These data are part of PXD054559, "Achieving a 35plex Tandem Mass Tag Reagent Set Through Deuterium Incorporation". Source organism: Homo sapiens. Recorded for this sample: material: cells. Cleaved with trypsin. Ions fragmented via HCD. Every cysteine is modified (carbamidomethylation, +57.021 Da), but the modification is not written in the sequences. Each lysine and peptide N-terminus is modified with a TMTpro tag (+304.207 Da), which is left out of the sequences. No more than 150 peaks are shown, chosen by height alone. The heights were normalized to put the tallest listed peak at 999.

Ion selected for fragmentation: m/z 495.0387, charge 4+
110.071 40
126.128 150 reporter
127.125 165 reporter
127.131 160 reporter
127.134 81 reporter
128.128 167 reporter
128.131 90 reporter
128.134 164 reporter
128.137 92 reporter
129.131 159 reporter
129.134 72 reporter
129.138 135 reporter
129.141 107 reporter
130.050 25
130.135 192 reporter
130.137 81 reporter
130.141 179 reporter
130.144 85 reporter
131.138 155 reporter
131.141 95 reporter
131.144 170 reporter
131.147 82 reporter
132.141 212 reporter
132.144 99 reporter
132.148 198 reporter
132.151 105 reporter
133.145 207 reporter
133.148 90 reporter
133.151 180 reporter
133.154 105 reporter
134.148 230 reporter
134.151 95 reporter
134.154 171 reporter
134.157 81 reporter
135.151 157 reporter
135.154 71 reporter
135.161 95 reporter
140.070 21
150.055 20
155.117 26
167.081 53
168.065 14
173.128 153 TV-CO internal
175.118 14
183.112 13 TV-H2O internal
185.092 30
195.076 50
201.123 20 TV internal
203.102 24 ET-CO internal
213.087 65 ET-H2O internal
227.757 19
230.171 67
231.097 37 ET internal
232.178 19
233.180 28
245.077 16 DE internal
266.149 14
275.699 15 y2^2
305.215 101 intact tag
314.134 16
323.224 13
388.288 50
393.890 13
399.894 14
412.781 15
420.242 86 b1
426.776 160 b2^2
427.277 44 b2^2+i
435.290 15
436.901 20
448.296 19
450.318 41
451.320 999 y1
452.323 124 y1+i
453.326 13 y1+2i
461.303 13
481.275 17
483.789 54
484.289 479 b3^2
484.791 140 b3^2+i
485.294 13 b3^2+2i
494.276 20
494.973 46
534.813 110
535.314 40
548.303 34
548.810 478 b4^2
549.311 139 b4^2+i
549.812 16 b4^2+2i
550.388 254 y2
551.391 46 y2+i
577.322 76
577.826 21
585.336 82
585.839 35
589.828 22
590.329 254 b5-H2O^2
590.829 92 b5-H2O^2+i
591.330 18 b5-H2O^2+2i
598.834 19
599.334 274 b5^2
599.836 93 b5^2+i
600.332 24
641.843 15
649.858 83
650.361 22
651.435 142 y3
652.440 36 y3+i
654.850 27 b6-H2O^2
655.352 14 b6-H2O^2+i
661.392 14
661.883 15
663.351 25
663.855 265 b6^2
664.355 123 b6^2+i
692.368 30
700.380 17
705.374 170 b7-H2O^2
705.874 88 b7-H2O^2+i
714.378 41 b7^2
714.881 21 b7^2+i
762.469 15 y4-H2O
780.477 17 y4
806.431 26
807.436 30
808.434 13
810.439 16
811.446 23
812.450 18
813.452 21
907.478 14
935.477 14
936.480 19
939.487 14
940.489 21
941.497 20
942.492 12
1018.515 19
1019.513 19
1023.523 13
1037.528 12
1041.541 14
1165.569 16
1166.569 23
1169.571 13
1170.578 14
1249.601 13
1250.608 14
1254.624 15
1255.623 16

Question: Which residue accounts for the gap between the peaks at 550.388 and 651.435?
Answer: They sit 101.047 apart, and that matches threonine (T) (residue mass 101.048).

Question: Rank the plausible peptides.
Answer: DKDETETVK (0.99)

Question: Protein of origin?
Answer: Pericentriolar material 1 protein (PCM1, Q15154), residues 1741 to 1749.